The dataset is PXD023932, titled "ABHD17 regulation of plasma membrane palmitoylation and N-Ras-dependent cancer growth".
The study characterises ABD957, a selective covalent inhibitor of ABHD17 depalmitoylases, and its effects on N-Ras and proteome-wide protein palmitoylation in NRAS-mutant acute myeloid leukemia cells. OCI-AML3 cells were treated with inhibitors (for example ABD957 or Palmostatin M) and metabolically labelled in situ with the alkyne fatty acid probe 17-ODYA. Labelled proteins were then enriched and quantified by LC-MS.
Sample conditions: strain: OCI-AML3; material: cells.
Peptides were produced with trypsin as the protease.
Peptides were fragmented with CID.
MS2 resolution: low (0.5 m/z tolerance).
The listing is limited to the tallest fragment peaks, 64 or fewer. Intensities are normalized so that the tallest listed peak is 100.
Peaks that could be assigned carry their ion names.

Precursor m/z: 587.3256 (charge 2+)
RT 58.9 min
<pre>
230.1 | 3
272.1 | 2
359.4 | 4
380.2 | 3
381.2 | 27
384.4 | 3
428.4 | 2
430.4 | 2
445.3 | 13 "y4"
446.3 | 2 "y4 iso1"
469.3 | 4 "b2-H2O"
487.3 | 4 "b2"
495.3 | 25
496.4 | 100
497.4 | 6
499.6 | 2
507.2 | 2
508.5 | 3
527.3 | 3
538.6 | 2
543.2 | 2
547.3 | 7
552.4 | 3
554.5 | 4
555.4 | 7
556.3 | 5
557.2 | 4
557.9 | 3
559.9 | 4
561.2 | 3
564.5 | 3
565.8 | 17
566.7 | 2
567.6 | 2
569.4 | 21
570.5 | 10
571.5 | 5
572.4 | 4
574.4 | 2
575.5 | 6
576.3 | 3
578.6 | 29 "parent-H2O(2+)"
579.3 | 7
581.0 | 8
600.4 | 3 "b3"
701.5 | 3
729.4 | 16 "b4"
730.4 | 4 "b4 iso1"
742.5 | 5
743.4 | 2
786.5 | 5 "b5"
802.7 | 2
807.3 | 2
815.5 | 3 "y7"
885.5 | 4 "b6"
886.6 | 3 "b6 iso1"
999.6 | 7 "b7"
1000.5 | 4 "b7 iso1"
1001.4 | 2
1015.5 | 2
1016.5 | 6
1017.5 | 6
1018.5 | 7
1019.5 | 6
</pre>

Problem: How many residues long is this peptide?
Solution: Residues: 8.

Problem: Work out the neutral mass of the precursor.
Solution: (m/z − 1.00728) × 2 = 1172.637 Da.

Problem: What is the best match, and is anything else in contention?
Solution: [+229.1629]-EQLEGVNR
ID confidence: 99%
Alternative assignments: none